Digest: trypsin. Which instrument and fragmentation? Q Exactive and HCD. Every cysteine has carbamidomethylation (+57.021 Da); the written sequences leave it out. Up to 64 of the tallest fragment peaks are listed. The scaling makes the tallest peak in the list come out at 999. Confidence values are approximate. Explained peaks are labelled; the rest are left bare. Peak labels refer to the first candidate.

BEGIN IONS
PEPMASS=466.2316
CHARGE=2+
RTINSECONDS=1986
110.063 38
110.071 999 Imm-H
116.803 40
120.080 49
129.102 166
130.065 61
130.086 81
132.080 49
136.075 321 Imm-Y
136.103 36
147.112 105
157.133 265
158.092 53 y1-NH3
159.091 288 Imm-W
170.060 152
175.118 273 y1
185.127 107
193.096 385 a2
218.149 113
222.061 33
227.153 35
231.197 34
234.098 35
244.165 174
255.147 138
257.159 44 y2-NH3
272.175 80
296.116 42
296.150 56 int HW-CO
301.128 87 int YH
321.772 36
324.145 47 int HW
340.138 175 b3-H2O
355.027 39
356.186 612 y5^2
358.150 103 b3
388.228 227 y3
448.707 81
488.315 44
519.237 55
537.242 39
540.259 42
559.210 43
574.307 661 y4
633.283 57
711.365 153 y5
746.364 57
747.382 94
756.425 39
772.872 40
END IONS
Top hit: GYHWNVR [90%]
Modifications: none | Molecular formula: C43H58N14O10 | Theoretical neutral mass: 930.4460 Da | Precursor error: +2.8 ppm | Bonds covered: 4 of 6 | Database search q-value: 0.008 | Measured neutral mass: 930.449 Da